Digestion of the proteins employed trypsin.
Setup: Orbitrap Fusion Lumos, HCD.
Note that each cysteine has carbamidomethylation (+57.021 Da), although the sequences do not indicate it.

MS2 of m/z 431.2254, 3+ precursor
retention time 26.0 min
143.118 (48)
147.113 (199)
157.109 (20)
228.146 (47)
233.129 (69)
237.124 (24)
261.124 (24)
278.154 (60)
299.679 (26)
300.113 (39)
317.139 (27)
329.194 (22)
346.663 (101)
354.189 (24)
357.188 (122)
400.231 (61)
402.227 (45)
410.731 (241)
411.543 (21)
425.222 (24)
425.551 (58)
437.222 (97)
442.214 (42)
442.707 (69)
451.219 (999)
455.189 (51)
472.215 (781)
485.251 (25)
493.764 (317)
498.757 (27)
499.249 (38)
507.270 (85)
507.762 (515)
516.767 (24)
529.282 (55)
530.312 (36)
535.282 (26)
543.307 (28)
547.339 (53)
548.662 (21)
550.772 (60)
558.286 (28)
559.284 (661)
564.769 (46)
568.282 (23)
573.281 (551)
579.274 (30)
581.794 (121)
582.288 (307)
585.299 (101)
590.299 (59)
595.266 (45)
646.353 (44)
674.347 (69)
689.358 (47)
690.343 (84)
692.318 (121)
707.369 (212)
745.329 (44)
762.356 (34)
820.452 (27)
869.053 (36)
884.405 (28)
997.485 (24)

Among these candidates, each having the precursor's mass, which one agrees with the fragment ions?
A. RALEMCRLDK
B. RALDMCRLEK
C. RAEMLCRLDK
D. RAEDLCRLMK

Candidate D.

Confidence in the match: 99%
Identified fragments: y1 (147.113), y2 (278.154), y4 (547.339), y5 (707.369), y5²⁺ (354.189), y6 (820.452), y6²⁺ (410.731), y9²⁺ (568.282), b2 (228.146), b3 (357.188), b4 (472.215), b5 (585.299), b6 (745.329), b7²⁺ (451.219), b8²⁺ (507.762), b9²⁺ (573.281), y2-NH3 (261.124), y4-NH3 (530.312), y5-NH3 (690.343), y9-H2O²⁺ (559.284), b4-NH3 (455.189), b7-NH3 (884.405), b7-H2O²⁺ (442.214), b7-NH3²⁺ (442.707), b8-NH3 (997.485), b8-H2O²⁺ (498.757), b8-NH3²⁺ (499.249), b9-NH3²⁺ (564.769), a3 (329.194), parent-H2O³⁺ (425.222), parent-NH3³⁺ (425.551), int. CR (317.139), int. LCRL (543.307)